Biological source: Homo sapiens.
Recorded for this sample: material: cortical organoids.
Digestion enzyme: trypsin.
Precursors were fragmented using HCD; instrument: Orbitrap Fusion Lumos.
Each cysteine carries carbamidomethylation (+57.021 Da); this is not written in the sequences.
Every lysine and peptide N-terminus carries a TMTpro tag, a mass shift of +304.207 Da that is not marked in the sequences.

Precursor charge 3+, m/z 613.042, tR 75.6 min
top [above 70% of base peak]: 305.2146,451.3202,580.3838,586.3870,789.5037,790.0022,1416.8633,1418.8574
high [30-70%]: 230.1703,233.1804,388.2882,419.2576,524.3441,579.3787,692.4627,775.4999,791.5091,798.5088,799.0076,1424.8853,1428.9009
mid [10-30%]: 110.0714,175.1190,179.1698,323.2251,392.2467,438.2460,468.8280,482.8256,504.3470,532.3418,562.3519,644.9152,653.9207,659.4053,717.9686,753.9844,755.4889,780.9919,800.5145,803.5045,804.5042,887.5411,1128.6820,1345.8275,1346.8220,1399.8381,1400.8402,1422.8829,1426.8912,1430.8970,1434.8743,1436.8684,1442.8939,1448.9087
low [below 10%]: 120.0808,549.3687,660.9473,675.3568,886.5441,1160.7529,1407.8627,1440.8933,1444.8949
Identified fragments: 451.3202 -> y1; 579.3787 -> y2; 692.4627 -> y3; 1418.8574 -> y6; 419.2576 -> b1; 532.3418 -> b2; 482.8256 -> b3²⁺; 562.3519 -> y2-NH3; 775.4999 -> y4-H3PO4; 1400.8402 -> y6-H2O; 660.9473 -> y6-H3PO4²⁺; 524.3441 -> b4-H3PO4²⁺; 644.9152 -> b6-H3PO4²⁺; 504.3470 -> a2; 580.3838 -> p-H3PO4³⁺; 305.2146 -> intact tag
Possible peptides:
  NLKT(ph)LQK (confidence 0.90)
  NIKT(ph)LQK (confidence 0.10)
These differ only by I and L, which have the same mass.
Mods: phosphorylation on T4
Formula: C61[13C]21H145N14[15N]6O23P
Theoretical neutral mass: 1836.1056 Da
Intensity explained: 35%
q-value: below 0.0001
Observed mass: 1836.104 Da
Stretches of unproven order: none